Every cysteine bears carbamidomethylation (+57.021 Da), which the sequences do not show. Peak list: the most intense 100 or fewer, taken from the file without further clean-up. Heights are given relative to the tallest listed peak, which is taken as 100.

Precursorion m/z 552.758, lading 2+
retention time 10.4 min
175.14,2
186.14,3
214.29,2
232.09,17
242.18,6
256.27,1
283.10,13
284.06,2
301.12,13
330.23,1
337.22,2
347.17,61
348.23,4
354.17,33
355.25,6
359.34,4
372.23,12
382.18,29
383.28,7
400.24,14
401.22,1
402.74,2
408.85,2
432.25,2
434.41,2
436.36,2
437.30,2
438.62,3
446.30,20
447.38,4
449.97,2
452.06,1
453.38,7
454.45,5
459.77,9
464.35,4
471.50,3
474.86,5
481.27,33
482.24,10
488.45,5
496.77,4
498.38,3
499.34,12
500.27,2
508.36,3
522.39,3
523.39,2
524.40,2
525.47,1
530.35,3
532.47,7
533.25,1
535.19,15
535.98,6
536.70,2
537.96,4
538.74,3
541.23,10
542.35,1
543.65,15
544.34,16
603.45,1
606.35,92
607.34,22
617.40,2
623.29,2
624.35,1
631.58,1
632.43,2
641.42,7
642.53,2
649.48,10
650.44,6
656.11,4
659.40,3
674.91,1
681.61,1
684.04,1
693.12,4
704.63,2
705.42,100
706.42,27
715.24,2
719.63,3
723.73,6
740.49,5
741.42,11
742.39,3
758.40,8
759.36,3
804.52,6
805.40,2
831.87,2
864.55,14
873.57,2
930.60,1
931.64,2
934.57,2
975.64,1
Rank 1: EGNVVCVN(+0.98)GR
Match probability: 99%
Molecular formula: C43H73N15O17S
Theoretical neutral mass: 1103.5030 Da
Protein's organism: Trypanosoma brucei
Order not shown by the fragments: E1-G2, G9-R10
Labelled peaks: y2 232.09, b3-H2O 283.10, b3 301.12, y3 347.17, a4 372.23, b4-H2O 382.18, b4 400.24, b4 isotope 401.22, y7²⁺ 402.74, y4 446.30, y4 isotope 447.38, y8²⁺ 459.77, b5-H2O 481.27, b5 499.34, b5 isotope 500.27, p-H2O²⁺ 543.65, y5 606.35, y5 isotope 607.34, b6-H2O 641.42, b6-H2O isotope 642.53, b6 659.40, y6 705.42, y6 isotope 706.42, b7-H2O 740.49, b7-NH3 741.42, b7-NH3 isotope 742.39, b7 758.40, b7 isotope 759.36, y7 804.52, y7 isotope 805.40

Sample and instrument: Source organism: Trypanosoma brucei brucei TREU927. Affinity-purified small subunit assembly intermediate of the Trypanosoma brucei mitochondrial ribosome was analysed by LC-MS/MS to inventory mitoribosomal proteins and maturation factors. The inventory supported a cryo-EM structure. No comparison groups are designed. Conditions of this sample: strain: TREU927; material: affinity-purified mitoribosomal small subunit assembly intermediate. Digestion protease: trypsin. Recorded on LTQ Orbitrap Elite. Fragments were measured at unit resolution, so match them within 0.5 m/z.